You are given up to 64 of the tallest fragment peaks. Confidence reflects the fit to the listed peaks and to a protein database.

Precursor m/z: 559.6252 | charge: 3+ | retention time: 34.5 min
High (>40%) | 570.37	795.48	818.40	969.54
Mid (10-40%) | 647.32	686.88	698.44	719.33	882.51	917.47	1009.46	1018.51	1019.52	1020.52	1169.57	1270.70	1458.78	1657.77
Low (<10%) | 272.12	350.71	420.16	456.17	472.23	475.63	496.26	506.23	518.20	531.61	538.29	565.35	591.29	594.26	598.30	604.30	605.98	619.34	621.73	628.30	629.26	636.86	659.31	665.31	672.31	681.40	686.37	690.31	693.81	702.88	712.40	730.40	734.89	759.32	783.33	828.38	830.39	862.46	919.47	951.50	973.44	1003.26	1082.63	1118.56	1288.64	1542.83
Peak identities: 272.12 = internal SSP | 538.29 = parent-CH4SO+++ | 570.37 = y5 | 681.40 = y6-NH3 | 686.37 = y13++ | 690.31 = b7-H2O | 795.48 = y7 | 882.51 = y8 | 969.54 = y9 | 1082.63 = y10 | 1270.70 = y12 | 1458.78 = y14
Peptide call: AM[Oxidation]STTSISSPQPGKLR
Estimated probability: 99%
PTMs: oxidation on M2
Chemical formula: C69H121N21O25S
Calculated mass: 1675.8563 Da
Precursor mass error: -1.5 ppm
Bonds covered: 8 of 15
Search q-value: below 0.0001
Source protein: Drebrin-like protein (DBNL, Q9UJU6)
Taxon: Homo sapiens
Neutral mass: 1675.854 Da
Looks chimeric with: VTVVDVNESR, 2+, precursor 559.29. Ions: 604.30 = y5 | 719.33 = y6 | 818.40 = y7 | 917.47 = y8 | 1018.51 = y9

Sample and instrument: Species of origin: Homo sapiens. The sample: material: esophageal biopsy. Proteolysis: trypsin. The peptides were measured on timsTOF Pro 2.